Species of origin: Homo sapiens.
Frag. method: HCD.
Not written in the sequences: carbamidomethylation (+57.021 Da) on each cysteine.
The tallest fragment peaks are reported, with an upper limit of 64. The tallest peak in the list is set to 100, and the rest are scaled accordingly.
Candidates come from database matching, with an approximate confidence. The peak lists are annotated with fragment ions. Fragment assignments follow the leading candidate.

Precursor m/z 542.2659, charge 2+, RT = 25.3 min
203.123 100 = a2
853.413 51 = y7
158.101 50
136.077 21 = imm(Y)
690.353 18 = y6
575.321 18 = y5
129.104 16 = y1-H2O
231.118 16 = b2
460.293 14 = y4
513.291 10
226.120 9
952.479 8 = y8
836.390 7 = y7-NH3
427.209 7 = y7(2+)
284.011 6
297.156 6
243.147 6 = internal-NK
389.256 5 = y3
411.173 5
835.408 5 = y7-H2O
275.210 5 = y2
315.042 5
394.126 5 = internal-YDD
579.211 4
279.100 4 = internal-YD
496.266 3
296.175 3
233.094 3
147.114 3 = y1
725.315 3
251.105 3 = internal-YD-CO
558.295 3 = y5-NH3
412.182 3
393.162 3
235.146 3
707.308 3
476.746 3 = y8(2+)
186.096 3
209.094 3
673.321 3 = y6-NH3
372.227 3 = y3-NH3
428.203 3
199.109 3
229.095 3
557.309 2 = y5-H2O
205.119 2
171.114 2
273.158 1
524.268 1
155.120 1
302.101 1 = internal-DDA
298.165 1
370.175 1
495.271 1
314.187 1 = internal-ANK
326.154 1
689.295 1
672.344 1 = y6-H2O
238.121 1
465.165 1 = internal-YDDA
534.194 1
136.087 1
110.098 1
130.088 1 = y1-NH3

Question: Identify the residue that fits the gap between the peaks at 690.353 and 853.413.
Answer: The peaks are 163.060 apart, matching tyrosine (Y) with residue mass 163.063.

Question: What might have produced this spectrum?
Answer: {"MVYDDANKK": "99%"}

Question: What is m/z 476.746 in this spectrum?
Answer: It is y8(2+) at m/z 476.746: the last 8 residues (VYDDANKK), charge 2+.

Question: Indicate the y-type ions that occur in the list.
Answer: y1, y2, y3, y4, y5, y6, y7 and y8.